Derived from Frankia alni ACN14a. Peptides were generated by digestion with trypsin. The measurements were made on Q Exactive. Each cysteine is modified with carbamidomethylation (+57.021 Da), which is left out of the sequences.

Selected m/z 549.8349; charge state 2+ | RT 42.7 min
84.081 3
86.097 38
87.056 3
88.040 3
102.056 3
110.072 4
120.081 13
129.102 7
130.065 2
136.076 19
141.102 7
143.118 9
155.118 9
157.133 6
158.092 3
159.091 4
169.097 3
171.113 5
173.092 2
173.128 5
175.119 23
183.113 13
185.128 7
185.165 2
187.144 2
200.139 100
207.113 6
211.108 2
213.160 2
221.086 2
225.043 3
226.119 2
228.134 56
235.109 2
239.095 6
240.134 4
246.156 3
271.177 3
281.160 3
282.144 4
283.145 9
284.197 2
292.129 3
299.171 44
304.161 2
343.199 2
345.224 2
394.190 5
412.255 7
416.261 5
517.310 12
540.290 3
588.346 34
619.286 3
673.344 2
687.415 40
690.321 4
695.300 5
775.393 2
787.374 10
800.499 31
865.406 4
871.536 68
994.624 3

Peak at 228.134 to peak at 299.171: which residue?
The interval measures 71.037 and matches alanine (A), residue mass 71.037.

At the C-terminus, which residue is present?
Arginine, R.

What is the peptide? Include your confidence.
NIALVATAVAR
Assignment confidence: confident, 99%

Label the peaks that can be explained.
86.097 -> imm. L/I; 87.056 -> a1+; 143.118 -> int. VA-CO; 157.133 -> int. IA-CO; 158.092 -> y1-NH3+; 171.113 -> int. VA; 173.092 -> int. AT; 175.119 -> y1+; 185.128 -> int. IA; 185.165 -> int. LV-CO; 200.139 -> a2+; 211.108 -> b2-NH3+; 213.160 -> int. LV; 228.134 -> b2+; 246.156 -> y2+; 271.177 -> a3+; 281.160 -> b3-H2O+; 282.144 -> b3-NH3+; 284.197 -> int. ALV; 299.171 -> b3+; 343.199 -> int. VATA; 345.224 -> y3+; 412.255 -> b4+; 416.261 -> y4+; 517.310 -> y5+; 588.346 -> y6+; 687.415 -> y7+; 800.499 -> y8+; 871.536 -> y9+

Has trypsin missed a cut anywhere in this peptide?
Count: 0.

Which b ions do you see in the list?
b2, b3 and b4.

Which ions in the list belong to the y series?
y1, y2, y3, y4, y5, y6, y7, y8 and y9.